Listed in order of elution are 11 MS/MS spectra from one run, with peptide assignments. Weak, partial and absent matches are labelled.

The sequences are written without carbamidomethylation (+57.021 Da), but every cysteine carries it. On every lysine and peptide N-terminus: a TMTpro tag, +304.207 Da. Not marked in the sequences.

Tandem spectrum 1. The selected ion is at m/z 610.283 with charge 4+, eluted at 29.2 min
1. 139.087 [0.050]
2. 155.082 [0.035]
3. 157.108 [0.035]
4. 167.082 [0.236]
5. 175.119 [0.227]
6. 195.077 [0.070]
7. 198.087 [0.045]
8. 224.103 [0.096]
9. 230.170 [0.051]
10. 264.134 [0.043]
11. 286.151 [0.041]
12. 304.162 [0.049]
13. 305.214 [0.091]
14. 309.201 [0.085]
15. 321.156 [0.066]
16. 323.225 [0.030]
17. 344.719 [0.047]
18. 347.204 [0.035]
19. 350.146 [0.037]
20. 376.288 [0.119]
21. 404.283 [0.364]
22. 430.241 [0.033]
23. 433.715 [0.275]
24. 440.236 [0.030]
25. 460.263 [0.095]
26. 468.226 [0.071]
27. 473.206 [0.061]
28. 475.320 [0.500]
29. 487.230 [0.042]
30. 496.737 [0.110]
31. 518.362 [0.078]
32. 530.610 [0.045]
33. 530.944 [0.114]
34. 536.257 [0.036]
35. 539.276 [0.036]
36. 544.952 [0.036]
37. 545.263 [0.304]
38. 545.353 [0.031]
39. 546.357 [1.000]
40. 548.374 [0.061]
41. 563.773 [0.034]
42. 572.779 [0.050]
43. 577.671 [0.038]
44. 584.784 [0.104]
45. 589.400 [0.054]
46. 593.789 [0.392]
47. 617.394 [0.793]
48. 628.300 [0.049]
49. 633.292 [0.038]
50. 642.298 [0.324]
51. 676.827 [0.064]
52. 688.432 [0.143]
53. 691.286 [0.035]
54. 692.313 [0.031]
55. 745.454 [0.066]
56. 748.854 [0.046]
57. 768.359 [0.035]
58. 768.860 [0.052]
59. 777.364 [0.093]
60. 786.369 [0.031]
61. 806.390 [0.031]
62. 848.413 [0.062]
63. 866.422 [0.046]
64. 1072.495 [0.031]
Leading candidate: ATEMEAES[+79.9663]RSLMEQ[+0.9840]RER
Probability: 15%
Other contenders: ATEMEAESRS[+79.9663]LMEQRER as its M+1 isotope (confidence 15%); ATEMEAES[+79.9663]RSLMEQRER as its M+1 isotope (confidence 15%)
Fragment matches (first sequence):
m/z 175.119: y1
m/z 304.162: y2
m/z 460.263: y3
m/z 866.422: b5
m/z 157.108: y1-H2O
m/z 286.151: y2-H2O
m/z 848.413: b5-H2O
m/z 786.369: b11-H2O++
m/z 305.214: cleaved tag

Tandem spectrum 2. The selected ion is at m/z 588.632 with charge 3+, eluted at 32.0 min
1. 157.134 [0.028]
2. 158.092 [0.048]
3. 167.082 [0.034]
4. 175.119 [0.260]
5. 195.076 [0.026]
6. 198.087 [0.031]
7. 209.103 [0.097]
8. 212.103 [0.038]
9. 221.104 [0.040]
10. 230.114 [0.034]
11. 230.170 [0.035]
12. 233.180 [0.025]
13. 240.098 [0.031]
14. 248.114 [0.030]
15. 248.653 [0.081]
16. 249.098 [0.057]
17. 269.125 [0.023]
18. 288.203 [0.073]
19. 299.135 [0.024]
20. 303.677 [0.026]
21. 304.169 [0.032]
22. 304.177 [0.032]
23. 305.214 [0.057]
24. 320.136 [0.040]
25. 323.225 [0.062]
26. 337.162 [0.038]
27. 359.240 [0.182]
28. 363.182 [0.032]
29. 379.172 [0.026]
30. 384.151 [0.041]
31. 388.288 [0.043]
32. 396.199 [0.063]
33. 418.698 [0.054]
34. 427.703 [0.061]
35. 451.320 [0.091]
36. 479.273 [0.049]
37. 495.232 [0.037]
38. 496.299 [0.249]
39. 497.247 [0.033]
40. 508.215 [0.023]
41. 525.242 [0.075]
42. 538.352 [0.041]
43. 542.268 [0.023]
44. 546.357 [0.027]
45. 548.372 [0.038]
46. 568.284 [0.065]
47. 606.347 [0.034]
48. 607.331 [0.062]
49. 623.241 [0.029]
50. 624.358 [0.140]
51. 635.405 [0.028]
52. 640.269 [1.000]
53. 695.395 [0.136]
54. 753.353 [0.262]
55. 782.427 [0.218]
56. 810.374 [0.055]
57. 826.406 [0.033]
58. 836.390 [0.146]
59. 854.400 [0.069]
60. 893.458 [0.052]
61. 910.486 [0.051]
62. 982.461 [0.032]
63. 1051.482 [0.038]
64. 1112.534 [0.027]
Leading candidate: EDIT[+79.9663]HSAQHALR as its M+2 isotope
Probability: 90%
Other contenders: none close
Modified residues: phosphorylation on T4
Elemental formula: C65[13C]7H118N21[15N]2O26P
Calculated monoisotopic mass: 1760.8532 Da
Protein's organism: Mus musculus
Fragment matches:
m/z 175.119: y1
m/z 288.203: y2
m/z 359.240: y3
m/z 496.299: y4
m/z 248.653: y4++
m/z 624.358: y5
m/z 695.395: y6
m/z 782.427: y7
m/z 158.092: y1-NH3
m/z 479.273: y4-NH3
m/z 607.331: y5-NH3
m/z 304.169: y5-NH3++
m/z 337.162: internal AQH
m/z 305.214: cleaved tag

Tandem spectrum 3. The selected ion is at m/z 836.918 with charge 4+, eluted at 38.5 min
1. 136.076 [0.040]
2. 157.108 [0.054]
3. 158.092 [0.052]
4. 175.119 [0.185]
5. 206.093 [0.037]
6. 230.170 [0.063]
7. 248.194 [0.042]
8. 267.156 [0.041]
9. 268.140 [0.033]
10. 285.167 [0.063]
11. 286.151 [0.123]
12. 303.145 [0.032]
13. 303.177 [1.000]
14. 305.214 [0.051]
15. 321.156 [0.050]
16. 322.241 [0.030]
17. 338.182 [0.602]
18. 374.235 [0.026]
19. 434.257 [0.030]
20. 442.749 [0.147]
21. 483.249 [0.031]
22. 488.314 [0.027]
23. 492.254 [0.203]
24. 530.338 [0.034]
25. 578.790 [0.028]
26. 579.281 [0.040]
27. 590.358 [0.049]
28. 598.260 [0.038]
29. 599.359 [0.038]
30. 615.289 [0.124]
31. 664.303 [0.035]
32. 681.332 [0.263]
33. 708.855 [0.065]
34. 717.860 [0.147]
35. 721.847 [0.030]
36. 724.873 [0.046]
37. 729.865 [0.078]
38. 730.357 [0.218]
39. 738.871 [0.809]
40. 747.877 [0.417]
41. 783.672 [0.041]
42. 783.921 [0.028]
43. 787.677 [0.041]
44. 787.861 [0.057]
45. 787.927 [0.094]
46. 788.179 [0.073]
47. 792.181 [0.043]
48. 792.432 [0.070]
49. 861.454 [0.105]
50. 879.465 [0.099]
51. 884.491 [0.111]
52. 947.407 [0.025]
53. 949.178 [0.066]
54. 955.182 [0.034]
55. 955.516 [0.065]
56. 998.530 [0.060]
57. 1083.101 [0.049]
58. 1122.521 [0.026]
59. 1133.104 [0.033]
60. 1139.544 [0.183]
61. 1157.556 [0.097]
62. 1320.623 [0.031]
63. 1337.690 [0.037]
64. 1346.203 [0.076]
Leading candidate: ERPQS[+79.9663]PGKQESPGIT[+79.9663]PPRTNDQR as its M+1 isotope
Probability: 40%
Other contenders: ERPQS[+79.9663]PGKQES[+79.9663]PGITPPRTNDQR as its M+1 isotope (confidence 30%); ERPQS[+79.9663]PGKQESPGITPPRT[+79.9663]NDQR as its M+1 isotope (confidence 20%)
Protein's organism: Mus musculus
Fragment matches (first sequence):
m/z 175.119: y1
m/z 303.177: y2
m/z 492.254: y8++
m/z 434.257: b1
m/z 590.358: b2
m/z 157.108: y1-H2O
m/z 158.092: y1-NH3
m/z 285.167: y2-H2O
m/z 286.151: y2-NH3
m/z 615.289: y5-H2O
m/z 483.249: y8-H2O++
m/z 884.491: b5-H3PO4
m/z 442.749: b5-H3PO4++
m/z 681.332: internal PPRTND
m/z 305.214: cleaved tag

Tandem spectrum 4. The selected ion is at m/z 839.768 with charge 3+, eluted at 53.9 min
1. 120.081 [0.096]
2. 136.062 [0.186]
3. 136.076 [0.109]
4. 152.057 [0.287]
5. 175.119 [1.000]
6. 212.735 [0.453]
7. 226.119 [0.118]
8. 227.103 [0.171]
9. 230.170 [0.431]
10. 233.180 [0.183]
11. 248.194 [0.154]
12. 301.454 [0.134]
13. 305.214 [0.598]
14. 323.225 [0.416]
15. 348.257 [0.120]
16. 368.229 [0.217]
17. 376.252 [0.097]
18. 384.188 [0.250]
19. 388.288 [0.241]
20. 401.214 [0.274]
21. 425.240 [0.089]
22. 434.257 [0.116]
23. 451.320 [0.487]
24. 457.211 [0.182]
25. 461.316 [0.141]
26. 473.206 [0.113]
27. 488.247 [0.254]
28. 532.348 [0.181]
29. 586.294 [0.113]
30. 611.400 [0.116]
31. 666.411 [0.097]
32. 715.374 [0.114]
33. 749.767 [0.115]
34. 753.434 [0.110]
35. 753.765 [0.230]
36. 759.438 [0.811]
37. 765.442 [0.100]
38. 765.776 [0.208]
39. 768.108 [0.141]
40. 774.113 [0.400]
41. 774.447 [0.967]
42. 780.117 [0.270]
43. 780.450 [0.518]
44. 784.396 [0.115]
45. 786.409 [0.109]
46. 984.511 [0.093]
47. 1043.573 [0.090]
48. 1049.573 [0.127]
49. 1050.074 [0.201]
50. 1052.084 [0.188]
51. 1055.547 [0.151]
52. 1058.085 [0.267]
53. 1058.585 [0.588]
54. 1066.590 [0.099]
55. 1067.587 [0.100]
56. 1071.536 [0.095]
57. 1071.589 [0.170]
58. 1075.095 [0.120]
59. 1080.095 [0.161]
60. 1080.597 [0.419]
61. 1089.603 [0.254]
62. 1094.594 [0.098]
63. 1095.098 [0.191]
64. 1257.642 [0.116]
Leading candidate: RKTS[+79.9663]SVSSIS[+79.9663]QVSPER as its M+1 isotope
Probability: 65%
Other contenders: RKT[+79.9663]SSVSSIS[+79.9663]QVSPER as its M+1 isotope (confidence 10%); RKTS[+79.9663]SVSS[+79.9663]ISQVSPER as its M+1 isotope (confidence 10%)
Protein's organism: Mus musculus
Fragment matches (first sequence):
m/z 175.119: y1
m/z 401.214: y3
m/z 488.247: y4
m/z 715.374: y6
m/z 461.316: b1
m/z 384.188: y3-NH3
m/z 784.396: y7-H3PO4
m/z 984.511: y9-H3PO4
m/z 1071.536: y10-H3PO4
m/z 1257.642: y12-H3PO4
m/z 532.348: b4-H3PO4++
m/z 1058.085: b14-H3PO4++
m/z 305.214: cleaved tag
m/z 1058.585: b14-H3PO4++ 13C

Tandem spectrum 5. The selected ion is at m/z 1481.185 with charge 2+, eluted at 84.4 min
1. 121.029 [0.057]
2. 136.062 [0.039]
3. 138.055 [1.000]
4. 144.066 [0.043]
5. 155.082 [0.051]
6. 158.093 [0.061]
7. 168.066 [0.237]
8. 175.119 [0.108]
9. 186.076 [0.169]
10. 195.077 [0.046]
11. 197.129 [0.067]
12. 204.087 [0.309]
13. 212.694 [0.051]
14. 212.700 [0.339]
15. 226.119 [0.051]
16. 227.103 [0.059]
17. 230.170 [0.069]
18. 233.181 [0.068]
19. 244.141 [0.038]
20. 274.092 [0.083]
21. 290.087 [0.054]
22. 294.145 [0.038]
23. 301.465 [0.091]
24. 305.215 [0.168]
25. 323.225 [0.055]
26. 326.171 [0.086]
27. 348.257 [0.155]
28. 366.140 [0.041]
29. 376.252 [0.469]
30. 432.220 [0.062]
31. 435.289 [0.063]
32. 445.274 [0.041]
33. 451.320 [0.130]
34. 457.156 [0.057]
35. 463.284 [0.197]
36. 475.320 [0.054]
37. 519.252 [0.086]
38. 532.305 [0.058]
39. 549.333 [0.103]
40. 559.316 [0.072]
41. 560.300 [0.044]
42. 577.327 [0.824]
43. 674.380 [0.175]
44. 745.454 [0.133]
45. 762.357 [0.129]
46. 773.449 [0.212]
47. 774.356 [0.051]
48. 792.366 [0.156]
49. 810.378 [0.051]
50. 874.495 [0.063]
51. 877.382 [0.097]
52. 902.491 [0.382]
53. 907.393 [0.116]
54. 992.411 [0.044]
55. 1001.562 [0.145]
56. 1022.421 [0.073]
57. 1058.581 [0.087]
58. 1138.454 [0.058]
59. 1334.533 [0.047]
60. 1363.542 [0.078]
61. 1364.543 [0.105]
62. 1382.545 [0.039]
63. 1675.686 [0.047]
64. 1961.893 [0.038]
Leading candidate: ASNPVEVGIQVTPEDDDCLSTSS[+79.9663]R as its M+1 isotope
Probability: 80%
Other contenders: ASNPVEVGIQVTPEDDDCLSTS[+79.9663]SR as its M+1 isotope (confidence 10%); ASNPVEVGIQVTPEDDDCLST[+79.9663]SSR as its M+1 isotope (confidence 5%)
Protein's organism: Mus musculus
Fragment matches (first sequence):
m/z 175.119: y1
m/z 376.252: b1
m/z 463.284: b2
m/z 577.327: b3
m/z 674.380: b4
m/z 773.449: b5
m/z 902.491: b6
m/z 1001.562: b7
m/z 1058.581: b8
m/z 158.093: y1-NH3
m/z 244.141: y2-H3PO4
m/z 432.220: y4-H3PO4
m/z 519.252: y5-H3PO4
m/z 792.366: y7-H3PO4
m/z 907.393: y8-H3PO4
m/z 1022.421: y9-H3PO4
m/z 1363.542: y12-H3PO4
m/z 445.274: b2-H2O
m/z 559.316: b3-H2O
m/z 560.300: b3-NH3
m/z 348.257: a1
m/z 435.289: a2
m/z 549.333: a3
m/z 745.454: a5
m/z 874.495: a6
m/z 197.129: internal PV
m/z 227.103: internal PE
m/z 326.171: internal PVE
m/z 457.156: internal PEDD
m/z 305.215: cleaved tag
m/z 1364.543: y12-H3PO4 13C

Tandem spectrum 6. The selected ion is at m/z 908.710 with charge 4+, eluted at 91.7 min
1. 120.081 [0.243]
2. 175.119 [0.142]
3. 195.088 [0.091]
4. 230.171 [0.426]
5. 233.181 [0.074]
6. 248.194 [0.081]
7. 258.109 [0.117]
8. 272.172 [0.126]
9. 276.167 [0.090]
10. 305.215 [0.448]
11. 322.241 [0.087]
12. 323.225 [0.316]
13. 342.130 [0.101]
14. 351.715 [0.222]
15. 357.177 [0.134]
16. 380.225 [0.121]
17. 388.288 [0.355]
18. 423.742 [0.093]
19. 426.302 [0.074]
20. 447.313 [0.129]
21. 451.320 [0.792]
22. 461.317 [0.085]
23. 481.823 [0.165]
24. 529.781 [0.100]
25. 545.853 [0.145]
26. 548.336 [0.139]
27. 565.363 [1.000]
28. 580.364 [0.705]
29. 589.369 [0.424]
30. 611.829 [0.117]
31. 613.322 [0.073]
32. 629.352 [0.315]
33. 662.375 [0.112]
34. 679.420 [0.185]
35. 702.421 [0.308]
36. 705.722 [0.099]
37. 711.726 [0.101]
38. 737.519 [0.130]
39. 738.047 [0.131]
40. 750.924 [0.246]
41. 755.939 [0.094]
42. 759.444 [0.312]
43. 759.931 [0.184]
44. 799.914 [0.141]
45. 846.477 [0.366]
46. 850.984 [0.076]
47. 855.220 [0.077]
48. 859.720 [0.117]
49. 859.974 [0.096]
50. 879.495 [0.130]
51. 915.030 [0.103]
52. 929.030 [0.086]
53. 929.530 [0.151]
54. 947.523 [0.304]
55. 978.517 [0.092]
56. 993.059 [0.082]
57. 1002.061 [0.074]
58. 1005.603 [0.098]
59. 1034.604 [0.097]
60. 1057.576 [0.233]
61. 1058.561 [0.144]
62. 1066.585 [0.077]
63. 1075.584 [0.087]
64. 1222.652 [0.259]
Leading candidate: KRS[+79.9663]QS[+79.9663]PEDLSGVQEVFQTSGHNK as its M+1 isotope
Probability: 90%
Other contenders: KRS[+79.9663]QSPEDLS[+79.9663]GVQEVFQTSGHNK as its M+1 isotope (confidence 10%)
Modified residues: phosphorylation on S3 and phosphorylation on S5
Elemental formula: C131[13C]21H249N37[15N]6O54P2
Calculated monoisotopic mass: 3629.8062 Da
Protein's organism: Mus musculus
Fragment matches (first sequence):
m/z 451.320: y1
m/z 565.363: y2
m/z 702.421: y3
m/z 351.715: y3++
m/z 759.444: y4
m/z 380.225: y4++
m/z 846.477: y5
m/z 423.742: y5++
m/z 947.523: y6
m/z 1075.584: y7
m/z 1222.652: y8
m/z 611.829: y8++
m/z 737.519: b1
m/z 447.313: b2++
m/z 548.336: y2-NH3
m/z 1057.576: y7-H2O
m/z 1058.561: y7-NH3
m/z 529.781: y7-NH3++
m/z 481.823: b3-H3PO4++
m/z 545.853: b4-H3PO4++
m/z 629.352: b5-H3PO4++
m/z 799.914: b8-H3PO4++
m/z 195.088: internal GH
m/z 258.109: internal QE
m/z 342.130: internal PED
m/z 357.177: internal VQE
m/z 120.081: imm(F)
m/z 305.215: cleaved tag

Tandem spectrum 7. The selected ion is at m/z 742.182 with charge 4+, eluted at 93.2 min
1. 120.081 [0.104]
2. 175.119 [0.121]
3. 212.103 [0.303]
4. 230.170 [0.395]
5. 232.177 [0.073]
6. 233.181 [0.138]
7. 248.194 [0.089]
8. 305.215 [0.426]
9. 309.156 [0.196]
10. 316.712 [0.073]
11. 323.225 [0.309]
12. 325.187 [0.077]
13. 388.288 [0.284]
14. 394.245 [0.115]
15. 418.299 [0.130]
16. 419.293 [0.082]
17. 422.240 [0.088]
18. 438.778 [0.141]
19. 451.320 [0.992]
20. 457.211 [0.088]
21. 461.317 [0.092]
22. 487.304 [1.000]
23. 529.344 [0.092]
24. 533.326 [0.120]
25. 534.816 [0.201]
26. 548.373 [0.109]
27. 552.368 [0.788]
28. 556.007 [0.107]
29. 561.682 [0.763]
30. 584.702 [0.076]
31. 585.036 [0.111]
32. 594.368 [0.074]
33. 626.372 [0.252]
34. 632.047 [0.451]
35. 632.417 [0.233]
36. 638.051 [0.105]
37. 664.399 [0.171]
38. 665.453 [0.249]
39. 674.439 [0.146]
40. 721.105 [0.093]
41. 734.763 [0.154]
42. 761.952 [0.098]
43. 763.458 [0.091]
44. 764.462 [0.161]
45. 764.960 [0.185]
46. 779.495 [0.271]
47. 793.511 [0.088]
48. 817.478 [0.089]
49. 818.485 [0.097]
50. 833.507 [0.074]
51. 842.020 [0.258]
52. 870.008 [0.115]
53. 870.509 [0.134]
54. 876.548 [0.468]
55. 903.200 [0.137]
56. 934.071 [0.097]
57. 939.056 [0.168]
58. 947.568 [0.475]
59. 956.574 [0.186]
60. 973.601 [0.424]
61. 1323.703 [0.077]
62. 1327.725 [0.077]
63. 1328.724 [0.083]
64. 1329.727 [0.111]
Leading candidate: RGRPPAEKLS[+79.9663]PNPPNLTK as its M+1 isotope
Probability: 99%
Other contenders: none close
Modified residues: phosphorylation on S10
Elemental formula: C110[13C]21H222N31[15N]6O37P
Calculated monoisotopic mass: 2963.6892 Da
Protein's organism: Mus musculus
Fragment matches:
m/z 451.320: y1
m/z 552.368: y2
m/z 665.453: y3
m/z 779.495: y4
m/z 876.548: y5
m/z 438.778: y5++
m/z 973.601: y6
m/z 487.304: y6++
m/z 461.317: b1
m/z 674.439: b3
m/z 534.816: b7++
m/z 956.574: y6-NH3
m/z 842.020: b10-H3PO4++
m/z 947.568: b12-H3PO4++
m/z 212.103: internal PN
m/z 309.156: internal PNP
m/z 325.187: internal PNL
m/z 422.240: internal PPNL
m/z 305.215: cleaved tag

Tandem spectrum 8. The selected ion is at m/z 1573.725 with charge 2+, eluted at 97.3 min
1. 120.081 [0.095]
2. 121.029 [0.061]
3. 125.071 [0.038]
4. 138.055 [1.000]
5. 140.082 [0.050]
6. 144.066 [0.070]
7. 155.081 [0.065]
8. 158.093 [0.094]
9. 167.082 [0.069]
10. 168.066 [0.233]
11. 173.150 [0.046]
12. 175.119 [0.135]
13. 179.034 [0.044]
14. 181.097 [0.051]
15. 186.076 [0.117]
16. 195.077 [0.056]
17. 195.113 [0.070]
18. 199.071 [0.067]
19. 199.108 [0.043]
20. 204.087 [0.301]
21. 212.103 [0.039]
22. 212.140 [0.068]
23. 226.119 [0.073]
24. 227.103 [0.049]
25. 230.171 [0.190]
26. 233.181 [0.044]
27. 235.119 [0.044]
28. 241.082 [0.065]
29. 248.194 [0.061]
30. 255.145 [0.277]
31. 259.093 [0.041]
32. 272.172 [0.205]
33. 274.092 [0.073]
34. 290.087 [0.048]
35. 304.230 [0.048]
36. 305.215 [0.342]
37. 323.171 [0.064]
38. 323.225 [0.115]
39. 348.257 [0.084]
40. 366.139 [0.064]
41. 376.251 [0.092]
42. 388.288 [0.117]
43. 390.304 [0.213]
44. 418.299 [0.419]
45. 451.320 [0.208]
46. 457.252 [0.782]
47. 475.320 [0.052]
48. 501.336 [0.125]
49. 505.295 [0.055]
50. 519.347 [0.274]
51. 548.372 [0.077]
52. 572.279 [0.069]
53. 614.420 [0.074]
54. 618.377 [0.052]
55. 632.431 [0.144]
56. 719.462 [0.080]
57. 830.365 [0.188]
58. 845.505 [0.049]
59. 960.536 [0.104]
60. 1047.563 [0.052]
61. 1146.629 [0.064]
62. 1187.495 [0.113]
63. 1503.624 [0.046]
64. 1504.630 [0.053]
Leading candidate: LTLSGS[+79.9663]DSVILGDTTN[+0.9840]GANDEEDGQPR
Probability: 65%
Other contenders: LTLSGS[+79.9663]DSVILGDTTNGANDEEDGQPR as its M+1 isotope (confidence 15%); LTLSGSDS[+79.9663]VILGDTTNGANDEEDGQPR as its M+1 isotope (confidence 5%)
Protein's organism: Mus musculus
Fragment matches (first sequence):
m/z 175.119: y1
m/z 272.172: y2
m/z 457.252: y4
m/z 572.279: y5
m/z 830.365: y7
m/z 1187.495: y11
m/z 418.299: b1
m/z 519.347: b2
m/z 632.431: b3
m/z 719.462: b4
m/z 158.093: y1-NH3
m/z 255.145: y2-NH3
m/z 501.336: b2-H2O
m/z 614.420: b3-H2O
m/z 845.505: b6-H3PO4
m/z 960.536: b7-H3PO4
m/z 1047.563: b8-H3PO4
m/z 1146.629: b9-H3PO4
m/z 390.304: a1
m/z 226.119: internal QP
m/z 241.082: internal EE-H2O
m/z 259.093: internal EE
m/z 305.215: cleaved tag

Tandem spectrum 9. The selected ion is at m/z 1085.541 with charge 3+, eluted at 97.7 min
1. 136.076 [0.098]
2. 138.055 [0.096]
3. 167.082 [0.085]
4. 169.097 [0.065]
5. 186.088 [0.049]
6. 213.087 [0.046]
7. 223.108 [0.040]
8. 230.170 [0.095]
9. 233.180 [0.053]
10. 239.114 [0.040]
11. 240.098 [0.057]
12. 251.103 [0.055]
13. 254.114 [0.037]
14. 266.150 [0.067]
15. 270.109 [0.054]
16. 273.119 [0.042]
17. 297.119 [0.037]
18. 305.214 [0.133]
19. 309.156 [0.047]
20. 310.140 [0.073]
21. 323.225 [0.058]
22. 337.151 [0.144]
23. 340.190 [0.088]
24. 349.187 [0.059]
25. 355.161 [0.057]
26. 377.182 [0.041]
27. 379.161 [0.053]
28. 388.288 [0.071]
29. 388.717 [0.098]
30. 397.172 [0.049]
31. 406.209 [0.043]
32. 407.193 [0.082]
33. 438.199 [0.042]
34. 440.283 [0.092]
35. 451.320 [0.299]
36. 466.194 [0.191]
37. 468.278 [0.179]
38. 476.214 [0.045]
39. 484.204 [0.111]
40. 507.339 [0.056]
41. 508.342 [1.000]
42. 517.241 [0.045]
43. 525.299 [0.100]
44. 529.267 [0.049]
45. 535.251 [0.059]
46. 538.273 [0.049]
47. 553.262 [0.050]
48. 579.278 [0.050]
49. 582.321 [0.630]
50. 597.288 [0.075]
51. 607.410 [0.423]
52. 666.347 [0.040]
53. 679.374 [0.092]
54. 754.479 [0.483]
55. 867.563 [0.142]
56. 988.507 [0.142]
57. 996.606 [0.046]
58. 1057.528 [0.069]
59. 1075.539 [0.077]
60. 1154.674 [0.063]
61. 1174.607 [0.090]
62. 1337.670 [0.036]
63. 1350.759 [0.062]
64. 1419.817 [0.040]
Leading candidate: YGGPPPDSVYSGQQPS[+79.9663]VGTEIFVGK
Probability: 65%
Other contenders: YGGPPPDSVYS[+79.9663]GQQPSVGTEIFVGK (confidence 20%)
Protein's organism: Mus musculus
Fragment matches (first sequence):
m/z 451.320: y1
m/z 508.342: y2
m/z 607.410: y3
m/z 754.479: y4
m/z 867.563: y5
m/z 996.606: y6
m/z 1154.674: y8
m/z 468.278: b1
m/z 525.299: b2
m/z 582.321: b3
m/z 679.374: b4
m/z 988.507: b7
m/z 1075.539: b8
m/z 1174.607: b9
m/z 1337.670: b10
m/z 1419.817: y11-H3PO4
m/z 1057.528: b8-H2O
m/z 440.283: a1
m/z 186.088: internal GQ
m/z 213.087: internal PD
m/z 223.108: internal YS-CO
m/z 251.103: internal YS
m/z 273.119: internal SGQ
m/z 309.156: internal GGPP
m/z 310.140: internal PPD
m/z 349.187: internal GPPP
m/z 397.172: internal PPDS
m/z 407.193: internal PPPD
m/z 136.076: imm(Y)
m/z 305.214: cleaved tag

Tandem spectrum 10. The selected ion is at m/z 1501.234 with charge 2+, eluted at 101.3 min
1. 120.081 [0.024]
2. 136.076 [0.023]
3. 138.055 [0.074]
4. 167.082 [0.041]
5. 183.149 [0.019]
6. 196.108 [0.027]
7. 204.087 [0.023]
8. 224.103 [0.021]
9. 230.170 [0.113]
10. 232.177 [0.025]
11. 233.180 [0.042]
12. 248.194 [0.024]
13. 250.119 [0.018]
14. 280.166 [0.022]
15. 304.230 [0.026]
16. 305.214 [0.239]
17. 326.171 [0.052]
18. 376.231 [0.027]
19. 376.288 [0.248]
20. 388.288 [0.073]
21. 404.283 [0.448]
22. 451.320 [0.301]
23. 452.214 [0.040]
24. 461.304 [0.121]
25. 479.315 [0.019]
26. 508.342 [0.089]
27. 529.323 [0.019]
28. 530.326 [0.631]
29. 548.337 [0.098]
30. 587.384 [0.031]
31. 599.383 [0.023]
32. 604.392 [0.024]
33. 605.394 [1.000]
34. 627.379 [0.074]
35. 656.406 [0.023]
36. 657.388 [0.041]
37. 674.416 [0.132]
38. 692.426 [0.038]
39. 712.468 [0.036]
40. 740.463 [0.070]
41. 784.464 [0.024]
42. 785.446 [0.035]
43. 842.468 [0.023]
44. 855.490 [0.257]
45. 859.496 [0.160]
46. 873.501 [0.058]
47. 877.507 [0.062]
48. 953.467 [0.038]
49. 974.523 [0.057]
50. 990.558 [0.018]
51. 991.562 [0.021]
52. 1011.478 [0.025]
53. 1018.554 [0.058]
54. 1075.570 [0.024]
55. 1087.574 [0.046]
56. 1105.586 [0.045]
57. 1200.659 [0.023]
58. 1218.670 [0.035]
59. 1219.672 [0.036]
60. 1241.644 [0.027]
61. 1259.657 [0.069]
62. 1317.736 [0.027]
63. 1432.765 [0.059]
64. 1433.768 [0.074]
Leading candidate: VGS[+79.9663]PLDYSLVDLPS[+79.9663]TNGQSPGK as its M+2 isotope
Probability: 75%
Other contenders: VGS[+79.9663]PLDYSLVDLPST[+79.9663]NGQSPGK as its M+2 isotope (confidence 10%)
Protein's organism: Mus musculus
Fragment matches (first sequence):
m/z 451.320: y1
m/z 508.342: y2
m/z 605.394: y3
m/z 692.426: y4
m/z 877.507: y6
m/z 404.283: b1
m/z 461.304: b2
m/z 953.467: b6
m/z 587.384: y3-H2O
m/z 674.416: y4-H2O
m/z 859.496: y6-H2O
m/z 974.523: y7-NH3
m/z 1075.570: y8-NH3
m/z 530.326: b3-H3PO4
m/z 627.379: b4-H3PO4
m/z 740.463: b5-H3PO4
m/z 855.490: b6-H3PO4
m/z 1018.554: b7-H3PO4
m/z 1105.586: b8-H3PO4
m/z 1218.670: b9-H3PO4
m/z 1317.736: b10-H3PO4
m/z 1432.765: b11-H3PO4
m/z 376.288: a1
m/z 326.171: internal PLD
m/z 136.076: imm(Y)
m/z 305.214: cleaved tag
m/z 1219.672: b9-H3PO4 13C
m/z 1433.768: b11-H3PO4 13C

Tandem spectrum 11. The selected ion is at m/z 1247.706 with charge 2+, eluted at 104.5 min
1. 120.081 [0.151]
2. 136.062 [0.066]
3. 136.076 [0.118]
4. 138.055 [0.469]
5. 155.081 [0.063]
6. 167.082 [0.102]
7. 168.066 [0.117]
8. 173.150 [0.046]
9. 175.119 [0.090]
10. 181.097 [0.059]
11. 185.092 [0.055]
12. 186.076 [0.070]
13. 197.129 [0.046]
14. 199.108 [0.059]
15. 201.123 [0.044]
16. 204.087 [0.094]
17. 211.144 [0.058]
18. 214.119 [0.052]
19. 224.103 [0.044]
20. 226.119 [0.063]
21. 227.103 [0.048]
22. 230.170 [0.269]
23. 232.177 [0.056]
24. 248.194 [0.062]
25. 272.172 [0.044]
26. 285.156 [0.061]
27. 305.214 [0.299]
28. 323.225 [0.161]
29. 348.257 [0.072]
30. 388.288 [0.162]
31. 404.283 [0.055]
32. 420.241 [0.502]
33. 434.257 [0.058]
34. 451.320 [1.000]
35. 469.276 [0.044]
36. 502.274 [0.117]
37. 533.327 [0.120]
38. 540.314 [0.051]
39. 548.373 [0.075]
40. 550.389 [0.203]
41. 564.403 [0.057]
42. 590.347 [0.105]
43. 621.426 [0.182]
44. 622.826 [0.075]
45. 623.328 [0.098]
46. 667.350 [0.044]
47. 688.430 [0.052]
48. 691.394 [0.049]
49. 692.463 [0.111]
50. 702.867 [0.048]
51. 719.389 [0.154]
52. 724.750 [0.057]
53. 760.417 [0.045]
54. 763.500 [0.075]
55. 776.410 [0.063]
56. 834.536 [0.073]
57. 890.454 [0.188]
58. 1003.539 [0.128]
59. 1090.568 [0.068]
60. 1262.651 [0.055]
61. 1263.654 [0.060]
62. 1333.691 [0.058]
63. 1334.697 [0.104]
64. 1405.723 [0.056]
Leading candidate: DIGEGNLSTAAAAALAAAAVK as its M+1 isotope
Probability: 35%
Other contenders: none close
Fragment matches:
m/z 451.320: y1
m/z 550.389: y2
m/z 621.426: y3
m/z 692.463: y4
m/z 763.500: y5
m/z 834.536: y6
m/z 420.241: b1
m/z 533.327: b2
m/z 590.347: b3
m/z 719.389: b4
m/z 776.410: b5
m/z 890.454: b6
m/z 1003.539: b7
m/z 1090.568: b8
m/z 1262.651: b10
m/z 1333.691: b11
m/z 691.394: a4
m/z 201.123: internal LS
m/z 214.119: internal AAA
m/z 285.156: internal GNL
m/z 305.214: cleaved tag
m/z 1263.654: b10 13C
m/z 1334.697: b11 13C

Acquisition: Sample organism: Mus musculus. Recorded for this sample: run type: fraction series; material: leukemia cells from xenograft; health: CRLF2-rearranged Ph-like B-cell acute lymphoblastic leukemia; treatment: ruxolitinib in vivo; extract: TiO2 phosphopeptide enrichment; mixed channels: ruxolitinib 0, 3, 7, 28, 56 days in two xenograft models; fraction: 19. Protease used: trypsin. Instrument: Q Exactive HF; fragmentation: HCD.